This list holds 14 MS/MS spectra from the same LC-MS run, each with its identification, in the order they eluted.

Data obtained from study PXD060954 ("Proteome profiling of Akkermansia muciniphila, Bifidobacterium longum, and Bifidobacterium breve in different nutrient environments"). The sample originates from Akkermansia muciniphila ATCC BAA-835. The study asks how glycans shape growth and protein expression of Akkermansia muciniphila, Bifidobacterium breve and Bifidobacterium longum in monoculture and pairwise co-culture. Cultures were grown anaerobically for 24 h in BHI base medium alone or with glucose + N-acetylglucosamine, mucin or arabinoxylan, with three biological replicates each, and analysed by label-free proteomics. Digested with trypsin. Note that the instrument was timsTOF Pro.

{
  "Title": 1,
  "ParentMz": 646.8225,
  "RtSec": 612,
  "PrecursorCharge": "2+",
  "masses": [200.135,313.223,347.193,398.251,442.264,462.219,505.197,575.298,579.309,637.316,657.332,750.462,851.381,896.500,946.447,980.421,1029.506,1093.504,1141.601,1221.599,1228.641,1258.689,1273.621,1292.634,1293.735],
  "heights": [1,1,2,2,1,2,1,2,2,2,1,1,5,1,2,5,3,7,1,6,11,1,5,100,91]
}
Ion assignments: prec (1292.634); y9 (1093.504); y10 (1221.599); y8 (980.421); y7 (851.381); y9-64 (1029.506); y3 (347.193); y4 (462.219); y5 (575.298); b8 (946.447); b3 (313.223); b4 (442.264)
Candidate: AKLEEM(ox)LDEAK [90%]
Explained intensity: 53%
Cleavages seen: 7 of 10
Residues whose order the peaks leave open: E5-M6, E9-K11

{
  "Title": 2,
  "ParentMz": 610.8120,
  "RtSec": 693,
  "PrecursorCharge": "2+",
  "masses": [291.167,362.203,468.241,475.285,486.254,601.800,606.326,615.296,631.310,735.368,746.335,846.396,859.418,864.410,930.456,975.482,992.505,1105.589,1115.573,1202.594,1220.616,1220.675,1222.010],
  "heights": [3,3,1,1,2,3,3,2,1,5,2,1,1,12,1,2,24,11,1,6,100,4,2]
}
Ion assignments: prec (1220.616); y9 (992.505); y8 (864.410); y10 (1105.589); y7 (735.368); y4 (362.203); y6 (606.326); prec-18(2+) (601.800); y3 (291.167); b4 (486.254); y9-17 (975.482); b5 (615.296); b6 (746.335); y5 (475.285); b7 (859.418); y8-18 (846.396); b4-18 (468.241); b8 (930.456)
Candidate: DIKEEMIASGK [99%]
Explained intensity: 93%
Cleavages seen: 8 of 10
Residues whose order the peaks leave open: S9-K11

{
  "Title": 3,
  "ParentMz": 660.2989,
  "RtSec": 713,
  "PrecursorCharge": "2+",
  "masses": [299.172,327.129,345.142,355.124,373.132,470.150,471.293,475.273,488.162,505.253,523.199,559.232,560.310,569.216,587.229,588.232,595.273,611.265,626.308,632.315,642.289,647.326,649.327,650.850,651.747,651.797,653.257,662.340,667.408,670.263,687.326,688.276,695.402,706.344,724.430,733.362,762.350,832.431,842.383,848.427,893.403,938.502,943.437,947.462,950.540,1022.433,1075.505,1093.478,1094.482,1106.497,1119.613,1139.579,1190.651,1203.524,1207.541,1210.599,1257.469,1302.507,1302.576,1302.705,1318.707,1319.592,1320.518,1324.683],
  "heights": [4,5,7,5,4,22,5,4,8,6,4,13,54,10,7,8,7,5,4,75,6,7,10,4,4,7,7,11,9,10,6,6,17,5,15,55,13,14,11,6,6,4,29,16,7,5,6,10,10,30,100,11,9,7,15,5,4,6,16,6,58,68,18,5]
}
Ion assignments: y5 (632.315); prec (1319.592); y6 (733.362); b5-18 (470.150); y8 (947.462); y7 (832.431); a6 (559.232); b6-18 (569.216); b7-18 (670.263); b5 (488.162); b6 (587.229); a4 (345.142); y10 (1075.505); b7 (688.276); b4-18 (355.124); b4 (373.132)
Candidate: EDGADVTPC(cam)LSR [90%]
Explained intensity: 35%
Cleavages seen: 5 of 11
Residues whose order the peaks leave open: E1-D2, G3-A4, P8-R12
Probably mixed in: VQAEMDAAMQAR (2+, m/z 660.80): b3 (299.172); y4 (505.253); y6 (647.326); y7 (762.350); y9 (1022.433); y10 (1093.478)

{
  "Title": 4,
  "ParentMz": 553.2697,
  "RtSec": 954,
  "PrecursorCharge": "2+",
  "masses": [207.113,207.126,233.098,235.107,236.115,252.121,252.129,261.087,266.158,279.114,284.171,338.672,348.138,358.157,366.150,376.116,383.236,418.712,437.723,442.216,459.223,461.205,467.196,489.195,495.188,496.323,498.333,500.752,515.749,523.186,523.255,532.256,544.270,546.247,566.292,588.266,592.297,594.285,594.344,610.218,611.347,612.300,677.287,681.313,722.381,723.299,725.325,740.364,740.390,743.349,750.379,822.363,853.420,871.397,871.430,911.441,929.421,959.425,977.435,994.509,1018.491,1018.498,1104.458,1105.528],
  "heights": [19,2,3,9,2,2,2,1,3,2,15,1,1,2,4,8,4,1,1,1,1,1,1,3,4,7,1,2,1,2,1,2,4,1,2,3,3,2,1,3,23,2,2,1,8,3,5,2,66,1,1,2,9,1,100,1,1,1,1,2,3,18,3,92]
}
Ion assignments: y7 (871.430); prec (1105.528); y6 (740.390); y5 (611.347); a2 (207.113); y8 (1018.498); y2 (284.171); y7-18 (853.420); b2 (235.107); internal MED (376.116); y6-18 (722.381); y4 (496.323); y3 (383.236); b4 (495.188); b3 (366.150); b6 (723.299); b5 (610.218); y2-18 (266.158); internal EDL (358.157); internal FM (279.114); internal FMED (523.186); b7 (822.363); y8-18(2+) (500.752); b8 (959.425); b3-18 (348.138); a4 (467.196); internal ME (261.087)
Candidate: SFMEDLVHK [99%]
Explained intensity: 85%
Cleavages seen: 8 of 8
Residues whose order the peaks leave open: none

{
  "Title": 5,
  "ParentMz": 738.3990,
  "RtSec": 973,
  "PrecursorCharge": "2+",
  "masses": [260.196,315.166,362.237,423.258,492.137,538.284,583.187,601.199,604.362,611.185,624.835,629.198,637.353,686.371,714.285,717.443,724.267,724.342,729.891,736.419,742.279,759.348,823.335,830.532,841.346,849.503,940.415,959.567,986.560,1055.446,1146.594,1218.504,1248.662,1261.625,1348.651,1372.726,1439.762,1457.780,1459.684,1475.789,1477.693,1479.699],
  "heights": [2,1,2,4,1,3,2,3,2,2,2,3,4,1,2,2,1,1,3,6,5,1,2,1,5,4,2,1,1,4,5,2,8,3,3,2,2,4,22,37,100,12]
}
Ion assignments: prec (1475.789); y11 (1248.662); prec-17(2+) (729.891); y6 (717.443); y3 (362.237); y11(2+) (624.835); y5 (604.362); y7 (830.532); b7 (759.348); b3 (315.166); y8 (959.567)
Candidate: NLSSDELLELSKK [90%]
Explained intensity: 22%
Cleavages seen: 7 of 12
Residues whose order the peaks leave open: N1-L2, S4-D5, E9-L10, S11-K13
Probably mixed in: ESDC(cam)HLVVDYLK (2+, m/z 739.35): y2 (260.196); y3 (423.258); b4 (492.137); y4 (538.284); b5 (629.198); y5 (637.353); y6 (736.419); b6 (742.279); b7 (841.346); y7 (849.503); b8 (940.415); y8 (986.560); b9 (1055.446); y9 (1146.594); b10 (1218.504); y10 (1261.625); y11 (1348.651)

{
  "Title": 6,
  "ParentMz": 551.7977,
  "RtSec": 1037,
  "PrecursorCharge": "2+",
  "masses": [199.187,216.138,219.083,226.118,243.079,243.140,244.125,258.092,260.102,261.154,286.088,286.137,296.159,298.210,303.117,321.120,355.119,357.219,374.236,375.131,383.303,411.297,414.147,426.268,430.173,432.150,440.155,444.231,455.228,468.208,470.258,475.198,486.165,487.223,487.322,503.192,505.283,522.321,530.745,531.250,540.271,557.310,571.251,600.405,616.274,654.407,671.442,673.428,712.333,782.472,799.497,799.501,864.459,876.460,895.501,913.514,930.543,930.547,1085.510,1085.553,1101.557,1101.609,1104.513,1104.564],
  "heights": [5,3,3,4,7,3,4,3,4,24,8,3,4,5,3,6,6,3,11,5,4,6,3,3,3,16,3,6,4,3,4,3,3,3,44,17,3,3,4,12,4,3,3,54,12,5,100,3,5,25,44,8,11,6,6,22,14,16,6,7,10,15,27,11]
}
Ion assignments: y6 (671.442); y5 (600.405); y4 (487.322); y7-17 (782.472); y2 (261.154); y8-17 (913.514); b5 (503.192); b4 (432.150); y8 (930.543); b6 (616.274); y3 (374.236); y7 (799.501); b3-18 (286.088); internal ALLL (411.297); internal ALL (298.210); b7-17 (712.333); internal DMQ (375.131); y2-17 (244.125); b5-17 (486.165); a5 (475.198); internal QALL (426.268); b4-18 (414.147)
Candidate: GDMQALLLNK [99%]
Explained intensity: 58%
Cleavages seen: 7 of 9
Residues whose order the peaks leave open: G1-D2, N9-K10

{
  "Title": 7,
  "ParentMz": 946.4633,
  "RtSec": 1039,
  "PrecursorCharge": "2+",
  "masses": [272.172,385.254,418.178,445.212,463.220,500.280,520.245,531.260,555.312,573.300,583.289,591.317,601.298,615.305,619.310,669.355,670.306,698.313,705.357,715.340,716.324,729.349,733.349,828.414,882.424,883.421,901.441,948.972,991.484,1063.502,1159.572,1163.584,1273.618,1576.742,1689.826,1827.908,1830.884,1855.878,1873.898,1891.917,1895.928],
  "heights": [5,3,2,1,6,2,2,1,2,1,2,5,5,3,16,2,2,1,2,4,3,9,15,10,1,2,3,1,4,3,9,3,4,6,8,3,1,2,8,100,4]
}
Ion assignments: prec (1891.917); b6 (619.310); b7 (733.349); y7 (828.414); y6 (729.349); y10 (1159.572); y15 (1689.826); b4 (463.220); y14 (1576.742); y2 (272.172); a6 (591.317); b6-18 (601.298); y8 (991.484); b7-18 (715.340); y11 (1273.618); b7-17 (716.324); y3 (385.254); b11 (1163.584); b9 (901.441); y5 (615.305); b6-64 (555.312); a7 (705.357); b5 (520.245); y4 (500.280); b7-64 (669.355); b9-18 (883.421); b4-18 (445.212)
Candidate: TTLM(ox)GVNPAYVNDDLPR [99%]
Explained intensity: 88%
Cleavages seen: 13 of 16
Residues whose order the peaks leave open: P8-A9, P16-R17

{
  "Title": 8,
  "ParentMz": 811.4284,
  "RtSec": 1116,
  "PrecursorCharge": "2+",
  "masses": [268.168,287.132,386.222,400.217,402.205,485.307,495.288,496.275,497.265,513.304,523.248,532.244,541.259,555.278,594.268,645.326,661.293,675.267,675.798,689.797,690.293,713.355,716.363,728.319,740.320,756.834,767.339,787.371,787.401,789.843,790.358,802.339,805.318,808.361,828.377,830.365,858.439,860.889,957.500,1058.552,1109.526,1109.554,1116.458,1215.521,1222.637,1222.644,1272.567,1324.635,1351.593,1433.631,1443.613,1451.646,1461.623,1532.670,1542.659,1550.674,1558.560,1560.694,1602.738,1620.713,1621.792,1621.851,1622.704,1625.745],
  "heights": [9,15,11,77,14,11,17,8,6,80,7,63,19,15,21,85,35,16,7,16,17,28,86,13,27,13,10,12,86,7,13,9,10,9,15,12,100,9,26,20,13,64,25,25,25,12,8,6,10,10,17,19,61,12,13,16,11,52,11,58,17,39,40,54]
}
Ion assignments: b5 (513.304); b4 (400.217); y10 (1109.554); prec (1621.851); y6 (713.355); b5-18 (495.288); y7 (828.377); b3 (287.132); y10(2+) (555.278); y11 (1222.644); a5 (485.307); b5-17 (496.275)
Candidate: NTALLPAIDPQEPSR [90%]
Explained intensity: 23%
Cleavages seen: 5 of 14
Residues whose order the peaks leave open: N1-A3, P6-I8, P10-R15

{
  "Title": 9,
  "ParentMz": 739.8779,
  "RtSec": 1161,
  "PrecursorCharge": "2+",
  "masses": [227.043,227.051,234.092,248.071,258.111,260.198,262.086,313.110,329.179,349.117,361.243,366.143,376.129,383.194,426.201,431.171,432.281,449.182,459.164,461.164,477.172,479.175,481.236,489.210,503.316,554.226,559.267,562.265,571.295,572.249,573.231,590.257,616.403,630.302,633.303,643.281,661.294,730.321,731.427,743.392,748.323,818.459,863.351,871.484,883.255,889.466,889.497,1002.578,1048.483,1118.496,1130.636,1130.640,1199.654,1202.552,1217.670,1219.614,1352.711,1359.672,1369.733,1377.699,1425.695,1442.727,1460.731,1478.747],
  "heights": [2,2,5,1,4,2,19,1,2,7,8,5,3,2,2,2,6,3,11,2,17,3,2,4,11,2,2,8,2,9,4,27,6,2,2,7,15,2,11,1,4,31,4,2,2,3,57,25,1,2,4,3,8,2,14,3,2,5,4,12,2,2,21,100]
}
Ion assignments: prec (1478.747); y9 (889.497); y8 (818.459); b5 (590.257); y10 (1002.578); b2 (262.086); b4 (477.172); b6 (661.294); y12 (1217.670); y13 (1377.699); y7 (731.427); y5 (503.316); b4-18 (459.164); b5-18 (572.249); y12-18 (1199.654); y3 (361.243); a5 (562.265); b3 (349.117); b6-18 (643.281); y4 (432.281); y6 (616.403); y13-18 (1359.672); a2 (234.092); internal C(cam)SQL (489.210); b8 (863.351); b7 (748.323); b5-17 (573.231); a4 (449.182); internal C(cam)SQ (376.129); y11 (1130.640); a6 (633.303); y9-18 (871.484); b7-18 (730.321); y2 (260.198); internal SQL (329.179); b11 (1118.496); internal C(cam)S (248.071)
Candidate: TC(cam)SQLASDIAATLK [99%]
Explained intensity: 85%
Cleavages seen: 12 of 13
Residues whose order the peaks leave open: L13-K14

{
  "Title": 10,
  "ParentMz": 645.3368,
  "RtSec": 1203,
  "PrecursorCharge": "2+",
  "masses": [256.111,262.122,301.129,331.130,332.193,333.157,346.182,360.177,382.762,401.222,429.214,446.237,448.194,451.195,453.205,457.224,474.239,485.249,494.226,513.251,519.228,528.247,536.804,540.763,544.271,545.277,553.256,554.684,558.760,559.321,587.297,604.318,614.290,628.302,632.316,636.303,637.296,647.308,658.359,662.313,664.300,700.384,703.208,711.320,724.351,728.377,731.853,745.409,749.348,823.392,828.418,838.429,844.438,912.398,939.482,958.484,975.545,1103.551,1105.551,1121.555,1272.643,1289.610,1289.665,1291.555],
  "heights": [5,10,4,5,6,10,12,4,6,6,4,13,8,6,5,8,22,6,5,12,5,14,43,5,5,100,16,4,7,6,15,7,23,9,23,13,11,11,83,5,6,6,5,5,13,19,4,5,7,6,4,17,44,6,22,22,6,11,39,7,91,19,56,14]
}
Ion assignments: y5 (545.277); y6 (658.359); prec (1289.665); y7 (844.438); y9 (1105.551); b5 (632.316); y8 (958.484); y4 (474.239); b6-17 (728.377); y5-17 (528.247); b4 (446.237); y3 (346.182); internal FNW (448.194); a5 (604.318); b3 (332.193); internal NWIA (485.249); internal AFNW (519.228); b4-17 (429.214); internal NW (301.129)
Candidate: LAFNWIAQNGR [99%]
Explained intensity: 49%
Cleavages seen: 7 of 10
Residues whose order the peaks leave open: L1-A2, N9-R11

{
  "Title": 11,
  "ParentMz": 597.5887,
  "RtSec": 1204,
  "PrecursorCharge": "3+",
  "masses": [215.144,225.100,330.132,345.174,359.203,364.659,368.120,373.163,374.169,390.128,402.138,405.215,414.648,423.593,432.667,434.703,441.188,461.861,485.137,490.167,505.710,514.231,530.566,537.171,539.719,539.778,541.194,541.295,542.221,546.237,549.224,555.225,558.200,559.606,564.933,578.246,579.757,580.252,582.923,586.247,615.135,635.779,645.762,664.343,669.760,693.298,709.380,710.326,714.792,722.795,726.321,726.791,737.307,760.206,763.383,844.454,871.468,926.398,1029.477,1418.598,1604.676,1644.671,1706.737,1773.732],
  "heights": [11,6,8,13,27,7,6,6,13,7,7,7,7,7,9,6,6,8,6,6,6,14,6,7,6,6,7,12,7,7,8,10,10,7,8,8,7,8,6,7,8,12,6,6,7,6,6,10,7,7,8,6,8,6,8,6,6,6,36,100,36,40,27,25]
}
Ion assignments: y12 (1418.598); y9 (1029.477); y13 (1604.676); y3 (359.203); a2 (345.174); y11-17(2+) (635.779); y6 (726.321); y10(2+) (579.757); b2 (373.163); internal DHD (368.120)
Candidate: WWMEEFGVDHDPSR [90%]
Explained intensity: 35%
Cleavages seen: 6 of 13
Residues whose order the peaks leave open: M3-E4, F6-V8, D9-D11, P12-R14

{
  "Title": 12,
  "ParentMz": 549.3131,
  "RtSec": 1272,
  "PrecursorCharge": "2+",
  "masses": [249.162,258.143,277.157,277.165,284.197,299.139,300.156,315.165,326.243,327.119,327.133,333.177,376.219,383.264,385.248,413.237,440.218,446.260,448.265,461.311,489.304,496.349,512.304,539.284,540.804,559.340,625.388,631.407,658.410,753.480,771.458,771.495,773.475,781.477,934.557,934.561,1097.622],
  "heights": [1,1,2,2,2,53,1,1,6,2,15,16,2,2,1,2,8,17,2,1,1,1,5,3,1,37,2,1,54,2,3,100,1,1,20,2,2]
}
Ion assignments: y7 (771.495); y6 (658.410); a2 (299.139); y5 (559.340); y4 (446.260); y3 (333.177); b2 (327.133); b3 (440.218); internal LVL (326.243); b4 (539.284); prec (1097.622); internal YLV (376.219); internal LLG (284.197); y8 (934.561); internal VLLG (383.264); y7-18 (753.480); internal LLGE (413.237); internal YLVL (489.304); prec-17(2+) (540.804); internal LGE (300.156); y2-18 (258.143); y3-18 (315.165)
Candidate: YYLVLLGEK [99%]
Explained intensity: 88%
Cleavages seen: 6 of 8
Residues whose order the peaks leave open: G7-K9

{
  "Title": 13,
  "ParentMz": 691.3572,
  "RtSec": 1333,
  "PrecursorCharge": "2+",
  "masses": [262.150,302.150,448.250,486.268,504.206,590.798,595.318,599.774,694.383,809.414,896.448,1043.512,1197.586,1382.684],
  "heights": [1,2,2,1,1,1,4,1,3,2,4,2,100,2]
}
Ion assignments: y11 (1197.586); y5 (595.318); y8 (896.448); y6 (694.383); y4 (448.250); y9 (1043.512); y7 (809.414); internal PGF (302.150); b5 (486.268); internal PGFSD (504.206); y2 (262.150)
Candidate: ALPGFSDVFSVSR [99%]
Explained intensity: 96%
Cleavages seen: 8 of 12
Residues whose order the peaks leave open: A1-L2, P3-G4, S10-V11, S12-R13

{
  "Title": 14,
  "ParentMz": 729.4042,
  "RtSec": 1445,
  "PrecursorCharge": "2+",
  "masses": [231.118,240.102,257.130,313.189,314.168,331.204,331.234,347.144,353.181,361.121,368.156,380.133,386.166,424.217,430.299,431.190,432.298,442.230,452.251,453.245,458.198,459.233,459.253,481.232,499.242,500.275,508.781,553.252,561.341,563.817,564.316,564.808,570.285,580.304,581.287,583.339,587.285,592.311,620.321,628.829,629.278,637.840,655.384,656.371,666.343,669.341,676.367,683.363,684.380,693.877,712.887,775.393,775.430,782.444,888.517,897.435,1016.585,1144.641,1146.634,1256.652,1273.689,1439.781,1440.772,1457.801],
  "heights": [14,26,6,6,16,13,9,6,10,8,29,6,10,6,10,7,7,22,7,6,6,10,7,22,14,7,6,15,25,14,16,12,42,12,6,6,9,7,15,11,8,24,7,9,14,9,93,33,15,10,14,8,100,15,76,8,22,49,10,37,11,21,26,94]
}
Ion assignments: y7 (775.430); prec (1457.801); y6 (676.367); y8 (888.517); y10 (1144.641); b5 (570.285); y11-17 (1256.652); b6 (683.363); internal EQQ-18 (368.156); y5 (561.341); y9 (1016.585); b4 (442.230); b3 (314.168); y10-17(2+) (564.316); b5-17 (553.252); b7 (782.444); b6-17 (666.343); y10-18(2+) (563.817); y11-17(2+) (628.829); y11 (1273.689); y12(2+) (693.877); internal EQQ (386.166); y4 (430.299); y3 (331.234); y9-17(2+) (500.275); b4-18 (424.217)
Candidate: ALEQQLVDMVLAK [99%]
Explained intensity: 66%
Cleavages seen: 10 of 12
Residues whose order the peaks leave open: L11-K13